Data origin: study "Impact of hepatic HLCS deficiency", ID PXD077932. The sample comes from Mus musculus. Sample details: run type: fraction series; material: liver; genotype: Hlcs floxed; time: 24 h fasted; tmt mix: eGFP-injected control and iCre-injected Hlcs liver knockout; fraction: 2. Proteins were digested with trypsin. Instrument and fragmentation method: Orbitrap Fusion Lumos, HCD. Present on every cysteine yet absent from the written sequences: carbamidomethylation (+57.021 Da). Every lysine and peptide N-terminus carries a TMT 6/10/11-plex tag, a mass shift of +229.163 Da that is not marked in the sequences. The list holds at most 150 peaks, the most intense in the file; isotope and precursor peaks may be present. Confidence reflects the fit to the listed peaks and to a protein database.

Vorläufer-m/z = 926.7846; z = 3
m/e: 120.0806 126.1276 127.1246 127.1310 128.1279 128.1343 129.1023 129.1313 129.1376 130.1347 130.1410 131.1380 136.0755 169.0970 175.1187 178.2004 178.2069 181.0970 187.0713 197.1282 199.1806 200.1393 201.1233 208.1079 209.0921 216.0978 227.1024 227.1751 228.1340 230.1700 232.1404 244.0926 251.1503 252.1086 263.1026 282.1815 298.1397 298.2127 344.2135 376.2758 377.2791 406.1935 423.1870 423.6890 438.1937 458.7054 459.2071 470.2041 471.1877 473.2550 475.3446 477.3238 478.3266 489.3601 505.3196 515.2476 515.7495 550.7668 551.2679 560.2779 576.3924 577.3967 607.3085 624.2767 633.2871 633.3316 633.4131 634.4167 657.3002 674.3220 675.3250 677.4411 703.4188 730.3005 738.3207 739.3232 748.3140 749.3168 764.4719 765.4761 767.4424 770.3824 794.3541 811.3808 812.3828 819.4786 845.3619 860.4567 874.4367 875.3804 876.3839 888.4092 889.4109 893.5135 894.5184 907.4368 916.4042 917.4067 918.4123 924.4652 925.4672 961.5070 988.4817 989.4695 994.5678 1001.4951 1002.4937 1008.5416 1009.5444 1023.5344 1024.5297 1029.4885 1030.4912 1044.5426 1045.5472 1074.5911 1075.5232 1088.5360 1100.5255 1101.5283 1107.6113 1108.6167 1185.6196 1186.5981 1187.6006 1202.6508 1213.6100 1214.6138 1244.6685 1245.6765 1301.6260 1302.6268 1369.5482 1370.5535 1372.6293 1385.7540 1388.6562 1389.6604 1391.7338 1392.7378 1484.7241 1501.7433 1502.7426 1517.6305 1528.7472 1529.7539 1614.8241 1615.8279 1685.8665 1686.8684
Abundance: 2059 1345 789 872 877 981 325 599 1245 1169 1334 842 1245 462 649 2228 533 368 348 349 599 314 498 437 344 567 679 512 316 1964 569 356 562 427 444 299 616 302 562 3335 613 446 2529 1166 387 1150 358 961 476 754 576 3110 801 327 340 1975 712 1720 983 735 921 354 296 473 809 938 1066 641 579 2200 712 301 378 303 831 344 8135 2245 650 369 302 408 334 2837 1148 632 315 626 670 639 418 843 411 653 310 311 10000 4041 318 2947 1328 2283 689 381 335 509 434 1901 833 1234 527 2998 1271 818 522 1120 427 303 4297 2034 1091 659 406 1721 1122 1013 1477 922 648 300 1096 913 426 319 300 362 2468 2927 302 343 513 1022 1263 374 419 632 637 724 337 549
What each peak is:
reporter: 126.1276
reporter: 127.1246
reporter: 127.1310
reporter: 128.1279
reporter: 128.1343
reporter: 129.1313
reporter: 129.1376
reporter: 130.1347
reporter: 130.1410
reporter: 131.1380
imm Y: 136.0755
y1: 175.1187
whole tag: 230.1700
internal-PAL: 282.1815
internal-LAL: 298.2127
b1: 344.2135
y7-CH4SO(2+): 406.1935
y7(2+): 438.1937
b2: 473.2550
y5-CH4SO: 560.2779
y5: 624.2767
b3: 633.2871
y6-CH4SO: 674.3220
y6-CH4SO isotope: 675.3250
b4-H2O: 730.3005
y6: 738.3207
y6 isotope: 739.3232
b4: 748.3140
b4 isotope: 749.3168
y7-CH4SO: 811.3808
y21(3+): 812.3828
b5: 845.3619
y7: 875.3804
y7 isotope: 876.3839
a6: 888.4092
a6 isotope: 889.4109
b6: 916.4042
b6 isotope: 917.4067
b6 2nd isotope: 918.4123
y8-CH4SO: 924.4652
y8-CH4SO isotope: 925.4672
a7: 1001.4951
a7 isotope: 1002.4937
y9-CH4SO: 1023.5344
y9-CH4SO isotope: 1024.5297
b7: 1029.4885
b7 isotope: 1030.4912
b8: 1100.5255
b8 isotope: 1101.5283
a9: 1185.6196
y10-CH4SO: 1186.5981
y10-CH4SO isotope: 1187.6006
b9: 1213.6100
b9 isotope: 1214.6138
y11-CH4SO: 1301.6260
y11-CH4SO isotope: 1302.6268
y12-CH4SO: 1388.6562
y12-CH4SO isotope: 1389.6604
y13-CH4SO: 1501.7433
y13-CH4SO isotope: 1502.7426
b12: 1528.7472
b12 isotope: 1529.7539
y14-CH4SO: 1614.8241
y14-CH4SO isotope: 1615.8279
y15-CH4SO: 1685.8665
y15-CH4SO isotope: 1686.8684
Peptide candidates:
1. NECDPALALLSDYVLHNSNTM(ox)R (prob. 0.99)
Modifications: oxidation on M21; Chemical formula: C114[13C]4H189N32[15N]O40S2; Mass error: +0.1 ppm; Backbone bonds with an ion: 14 of 21; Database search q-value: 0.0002; Protein match: 26S proteasome non-ATPase regulatory subunit 2 (Psmd2, Q8VDM4); Residues: 457-478; Organism: Mus musculus; Observed mass: 2777.332 Da; Order taken from the database: L10-D12, Y13-L15, S18-M21